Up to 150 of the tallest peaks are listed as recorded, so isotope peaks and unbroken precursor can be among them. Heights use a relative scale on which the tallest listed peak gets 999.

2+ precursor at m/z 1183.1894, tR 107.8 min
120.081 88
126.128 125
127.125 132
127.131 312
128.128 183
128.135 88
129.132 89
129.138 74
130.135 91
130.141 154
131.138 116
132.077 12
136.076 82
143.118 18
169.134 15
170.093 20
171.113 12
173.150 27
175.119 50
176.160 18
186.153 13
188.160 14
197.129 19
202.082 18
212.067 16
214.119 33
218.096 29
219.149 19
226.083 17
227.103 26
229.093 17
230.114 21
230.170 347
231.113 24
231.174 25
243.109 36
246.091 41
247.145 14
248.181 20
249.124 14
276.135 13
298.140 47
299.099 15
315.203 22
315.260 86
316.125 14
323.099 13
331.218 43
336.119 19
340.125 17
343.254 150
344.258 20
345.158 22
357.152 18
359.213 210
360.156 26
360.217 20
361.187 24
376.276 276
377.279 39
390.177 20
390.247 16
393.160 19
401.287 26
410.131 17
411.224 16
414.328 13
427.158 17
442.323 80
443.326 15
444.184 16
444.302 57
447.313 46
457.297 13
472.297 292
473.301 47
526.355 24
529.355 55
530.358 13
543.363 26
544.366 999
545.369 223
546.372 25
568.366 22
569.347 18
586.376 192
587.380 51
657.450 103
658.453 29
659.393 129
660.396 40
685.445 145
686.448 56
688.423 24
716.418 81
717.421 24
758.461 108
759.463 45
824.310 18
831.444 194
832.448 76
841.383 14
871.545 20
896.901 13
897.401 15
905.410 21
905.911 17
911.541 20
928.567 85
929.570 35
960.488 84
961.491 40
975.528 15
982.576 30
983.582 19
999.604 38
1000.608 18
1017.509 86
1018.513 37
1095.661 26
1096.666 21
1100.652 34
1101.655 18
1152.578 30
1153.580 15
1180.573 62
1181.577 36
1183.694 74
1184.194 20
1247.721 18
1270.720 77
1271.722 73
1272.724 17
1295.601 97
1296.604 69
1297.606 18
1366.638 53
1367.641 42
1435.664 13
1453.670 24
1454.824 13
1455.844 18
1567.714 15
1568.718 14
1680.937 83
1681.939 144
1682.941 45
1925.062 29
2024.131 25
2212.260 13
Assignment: (+229.16)-IVSGVPEAIPVVGSAMVELLR [confident]
Mods: a TMT 6/10/11-plex tag on the N-terminus
Calculated monoisotopic mass: 2364.3653 Da
Bond coverage: 11 of 20
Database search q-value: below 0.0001
Protein: Cytochrome b6 (petB, Q54711)
Residues: 150-170
Species: Synechococcus elongatus
Observed mass: 2364.364 Da
What each peak is: tag reporter (126.128), tag reporter (127.125), tag reporter (127.131), tag reporter (128.128), tag reporter (128.135), tag reporter (129.132), tag reporter (129.138), tag reporter (130.135), tag reporter (130.141), tag reporter (131.138), y1 (175.119), tag ion (230.170), tag ion+i (231.174), a1 (315.260), b1 (343.254), b1+i (344.258), y3 (401.287), a2 (414.328), b2 (442.323), b2+i (443.326), b3 (529.355), b3+i (530.358), b4-18 (568.366), b4 (586.376), b4+i (587.380), a5 (657.450), a5+i (658.453), b5 (685.445), b5+i (686.448), b7 (911.541), y9 (975.528), b8 (982.576), b8+i (983.582), b9 (1095.661), b9+i (1096.666), y12 (1270.720), y12+i (1271.722), y12+2i (1272.724), y16 (1680.937), y16+i (1681.939), y16+2i (1682.941)
Probably co-isolated: (+229.16)-ELPFDEGYDASNNQFVNMFTAGIVDPAK(+229.16) (3+), giving y1 (376.276), y2 (447.313), b2 (472.297), y3 (544.366), b3 (569.347), y4 (659.393), b4 (716.418), y5 (758.461), b5 (831.444), y6 (871.545), y7 (928.567), b6 (960.488), y8 (999.604), b7 (1017.509), y9 (1100.652), b8 (1180.573), y10 (1247.721), b9 (1295.601), b10 (1366.638), b11 (1453.670), b12 (1567.714)

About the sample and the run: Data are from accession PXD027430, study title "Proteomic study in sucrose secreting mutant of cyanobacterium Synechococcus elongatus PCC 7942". The sample analysed here came from Synechococcus elongatus PCC 7942 = FACHB-805. Conditions of this sample: strain: PCC 7942. Enzymatic digestion was performed using trypsin. Acquisition instrument: Q Exactive HF.